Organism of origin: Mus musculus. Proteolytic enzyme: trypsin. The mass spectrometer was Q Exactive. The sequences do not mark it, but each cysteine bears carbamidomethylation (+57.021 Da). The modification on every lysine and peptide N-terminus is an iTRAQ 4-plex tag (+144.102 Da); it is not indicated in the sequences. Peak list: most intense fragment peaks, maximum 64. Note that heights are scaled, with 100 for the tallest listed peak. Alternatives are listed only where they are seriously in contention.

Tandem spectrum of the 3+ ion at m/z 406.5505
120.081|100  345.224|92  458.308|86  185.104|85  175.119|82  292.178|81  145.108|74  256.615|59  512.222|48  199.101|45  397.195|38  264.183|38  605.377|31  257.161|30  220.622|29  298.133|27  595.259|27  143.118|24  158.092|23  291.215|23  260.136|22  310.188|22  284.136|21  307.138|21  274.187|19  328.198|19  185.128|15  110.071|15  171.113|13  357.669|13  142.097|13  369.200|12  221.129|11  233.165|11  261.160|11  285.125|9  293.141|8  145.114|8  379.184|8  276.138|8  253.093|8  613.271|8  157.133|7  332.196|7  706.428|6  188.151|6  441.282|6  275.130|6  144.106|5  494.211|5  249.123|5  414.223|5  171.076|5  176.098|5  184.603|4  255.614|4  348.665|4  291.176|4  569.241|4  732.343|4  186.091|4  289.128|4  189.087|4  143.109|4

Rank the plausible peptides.
DHDTFLAVR
How sure: 99%
Competing matches: none found

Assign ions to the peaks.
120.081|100[imm(F)]  345.224|92[y3]  458.308|86[y4]  185.104|85[unknown]  175.119|82[y1]  292.178|81[unknown]  145.108|74[cleaved tag]  256.615|59[b3^2+]  512.222|48[b3]  199.101|45[b2^2+]  397.195|38[b2]  264.183|38[unknown]  605.377|31[y5]  257.161|30[y2-NH3]  220.622|29[unknown]  298.133|27[b4-H2O^2+]  595.259|27[b4-H2O]  143.118|24[internal-AV-CO]  158.092|23[y1-NH3]  291.215|23[unknown]  260.136|22[b1]  310.188|22[unknown]  284.136|21[unknown]  307.138|21[b4^2+]  274.187|19[y2]  328.198|19[y3-NH3]  185.128|15[internal-LA]  110.071|15[imm(H)]  171.113|13[internal-AV]  357.669|13[unknown]  142.097|13[unknown]  369.200|12[a2]  221.129|11[internal-TF-CO]  233.165|11[internal-FL-CO]  261.160|11[internal-FL]  285.125|9[unknown]  293.141|8[unknown]  145.114|8[unknown]  379.184|8[b2-H2O]  276.138|8[unknown]  253.093|8[internal-HD]  613.271|8[b4]  157.133|7[internal-LA-CO]  332.196|7[internal-FLA]  706.428|6[y6]  188.151|6[unknown]  441.282|6[y4-NH3]  275.130|6[unknown]  144.106|5[unknown]  494.211|5[b3-H2O]  249.123|5[internal-TF]  414.223|5[unknown]  171.076|5[unknown]  176.098|5[unknown]  184.603|4[unknown]  255.614|4[unknown]  348.665|4[unknown]  291.176|4[unknown]  569.241|4[unknown]  732.343|4[unknown]  186.091|4[unknown]  289.128|4[unknown]  189.087|4[unknown]  143.109|4[unknown]

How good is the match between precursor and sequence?
m/z calculated: 406.5514. Resulting error: -2.1 ppm.

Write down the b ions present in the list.
b1, b2, b3 and b4.